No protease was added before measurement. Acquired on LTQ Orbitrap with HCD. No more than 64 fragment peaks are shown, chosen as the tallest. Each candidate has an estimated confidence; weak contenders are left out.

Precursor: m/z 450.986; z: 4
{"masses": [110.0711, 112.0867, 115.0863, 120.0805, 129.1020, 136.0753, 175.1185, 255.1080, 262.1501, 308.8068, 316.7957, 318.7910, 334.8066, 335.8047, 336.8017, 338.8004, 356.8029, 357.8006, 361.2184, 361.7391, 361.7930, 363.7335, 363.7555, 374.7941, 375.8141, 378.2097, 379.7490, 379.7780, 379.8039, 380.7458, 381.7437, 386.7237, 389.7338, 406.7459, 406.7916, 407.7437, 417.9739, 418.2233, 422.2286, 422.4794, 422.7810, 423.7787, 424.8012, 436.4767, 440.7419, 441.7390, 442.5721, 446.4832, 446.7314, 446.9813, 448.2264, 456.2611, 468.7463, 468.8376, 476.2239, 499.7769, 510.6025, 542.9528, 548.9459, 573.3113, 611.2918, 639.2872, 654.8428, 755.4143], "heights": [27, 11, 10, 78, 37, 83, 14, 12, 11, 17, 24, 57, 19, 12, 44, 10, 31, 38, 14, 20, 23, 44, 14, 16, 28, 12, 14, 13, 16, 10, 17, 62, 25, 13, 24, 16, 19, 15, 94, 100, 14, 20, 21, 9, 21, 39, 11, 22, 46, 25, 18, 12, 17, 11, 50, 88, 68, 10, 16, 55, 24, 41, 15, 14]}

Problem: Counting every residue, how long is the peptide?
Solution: 15 residues in total.

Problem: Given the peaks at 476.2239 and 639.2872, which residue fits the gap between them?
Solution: Spacing 163.0633 -> tyrosine (Y), residue mass 163.0633.

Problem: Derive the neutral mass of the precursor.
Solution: Take the m/z, subtract 1.00728, multiply what remains by 4, and you get 1799.915 Da.

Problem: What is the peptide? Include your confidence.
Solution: DRGFYFSRPASRVSR - very high

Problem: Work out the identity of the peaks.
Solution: 112.0867 immonium R-NH3 | 120.0805 immonium F | 136.0753 immonium Y | 175.1185 y1 | 255.1080 b2-NH3 | 262.1501 y2 | 361.2184 y3 | 378.2097 y7-NH3++ | 386.7237 y7++ | 422.2286 y14++++ | 422.4794 y14++++ isotope | 442.5721 y11+++ | 446.4832 prec-H2O++++ | 446.7314 prec-NH3++++ | 446.9813 prec-NH3++++ isotope | 448.2264 a4 | 456.2611 y8-NH3++ | 476.2239 b4 | 499.7769 y9-NH3++ | 510.6025 y13+++ | 573.3113 y10-NH3++ | 611.2918 a5 | 639.2872 b5 | 654.8428 y11-NH3++ | 755.4143 y7-NH3